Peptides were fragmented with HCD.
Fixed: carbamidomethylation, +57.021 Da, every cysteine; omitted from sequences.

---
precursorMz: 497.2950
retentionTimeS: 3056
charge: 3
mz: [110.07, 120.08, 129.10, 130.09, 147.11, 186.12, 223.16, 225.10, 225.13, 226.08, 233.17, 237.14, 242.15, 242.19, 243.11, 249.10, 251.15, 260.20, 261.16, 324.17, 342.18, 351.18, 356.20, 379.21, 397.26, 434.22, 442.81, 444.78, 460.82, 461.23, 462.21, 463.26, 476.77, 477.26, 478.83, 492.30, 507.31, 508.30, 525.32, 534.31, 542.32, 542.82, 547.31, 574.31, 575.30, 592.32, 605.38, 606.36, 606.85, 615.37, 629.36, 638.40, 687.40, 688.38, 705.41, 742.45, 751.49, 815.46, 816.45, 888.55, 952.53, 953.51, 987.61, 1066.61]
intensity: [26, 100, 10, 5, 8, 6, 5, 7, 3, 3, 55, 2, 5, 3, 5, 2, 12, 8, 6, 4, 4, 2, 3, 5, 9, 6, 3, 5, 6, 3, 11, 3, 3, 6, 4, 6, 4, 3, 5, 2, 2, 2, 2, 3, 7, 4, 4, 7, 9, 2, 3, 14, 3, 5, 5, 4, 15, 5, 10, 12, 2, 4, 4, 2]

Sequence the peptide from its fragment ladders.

Neutral mass 1488.863 Da (precursor m/z 497.2950, 3+).

Take water plus a proton (19.018) as the start and read the y series from the C-terminus:
y1 147.11: +128.09 = K
y2 260.20: +113.09 = L/I
y3 397.26: +137.06 = H
y4 525.32: +128.06 = Q
y5 638.40: +113.08 = L/I
y6 751.49: +113.09 = L/I
y7 888.55: +137.06 = H
y8 987.61: +99.06 = V
Subtract the last y ion from the whole peptide (MH+): 502.26 = residues not identified by this step

Combined: {502.26}VHLLQHLK. These steps give only the mass of each gap. Any L could be I.

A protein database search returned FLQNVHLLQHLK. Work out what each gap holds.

FLQN accounts for the 502.26 gap (calc. 502.254).
The peptide's calculated mass is 1488.857 Da.

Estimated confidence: 99%
Peak assignments:
mz,ion
110.07,immonium H
120.08,immonium F
129.10,y1-H2O
130.09,y1-NH3
147.11,y1
223.16,internal HL-CO
233.17,a2
237.14,internal VH
242.15,internal LQ
242.19,y2-H2O
243.11,internal QN
251.15,internal HL
260.20,y2
261.16,b2
342.18,internal QNV
379.21,internal LQH
397.26,y3
444.78,y7++
492.30,internal HLLQ
507.31,y4-H2O
525.32,y4
542.82,y9-NH3++
547.31,b9++
606.85,y10-NH3++
615.37,y10++
638.40,y5
751.49,y6
888.55,y7
987.61,y8